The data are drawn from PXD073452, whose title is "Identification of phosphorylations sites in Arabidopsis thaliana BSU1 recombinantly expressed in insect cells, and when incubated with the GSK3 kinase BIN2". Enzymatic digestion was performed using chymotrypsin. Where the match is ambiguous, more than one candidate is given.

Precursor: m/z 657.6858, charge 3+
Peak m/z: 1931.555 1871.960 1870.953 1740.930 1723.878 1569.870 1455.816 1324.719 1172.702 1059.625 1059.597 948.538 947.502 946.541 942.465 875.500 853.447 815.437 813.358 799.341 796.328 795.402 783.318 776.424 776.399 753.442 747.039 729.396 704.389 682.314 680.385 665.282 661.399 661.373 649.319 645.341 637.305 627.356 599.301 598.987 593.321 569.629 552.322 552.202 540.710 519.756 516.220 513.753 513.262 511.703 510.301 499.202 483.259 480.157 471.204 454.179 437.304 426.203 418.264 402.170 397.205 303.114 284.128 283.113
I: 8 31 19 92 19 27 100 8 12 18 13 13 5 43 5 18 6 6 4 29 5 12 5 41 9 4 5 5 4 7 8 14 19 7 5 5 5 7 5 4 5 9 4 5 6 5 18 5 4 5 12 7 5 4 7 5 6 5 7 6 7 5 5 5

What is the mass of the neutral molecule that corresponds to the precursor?
1970.036 Da = 3 × (m/z − 1.00728).

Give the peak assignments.
mz,ion
418.26,y4+
661.40,y6+
776.42,y7+
875.50,y8+
946.54,y9+
1059.63,y10+
1172.70,y11+
1455.82,y14+
1569.87,y15+
1740.93,y17+
1871.96,y18+
516.22,b5+
799.34,b8+
1723.88,y17-NH3+
499.20,b5-NH3+
303.11,internal MGN

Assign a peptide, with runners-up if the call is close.
VMGNNPADLLAVDSRTGKL
Probability correct: 99%
Could also be: none found

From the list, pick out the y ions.
y4, y6, y7, y8, y9, y10, y11, y14, y15, y17 and y18.

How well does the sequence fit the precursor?
Referenced to the computed m/z of 657.6824, the error is +5.1 ppm.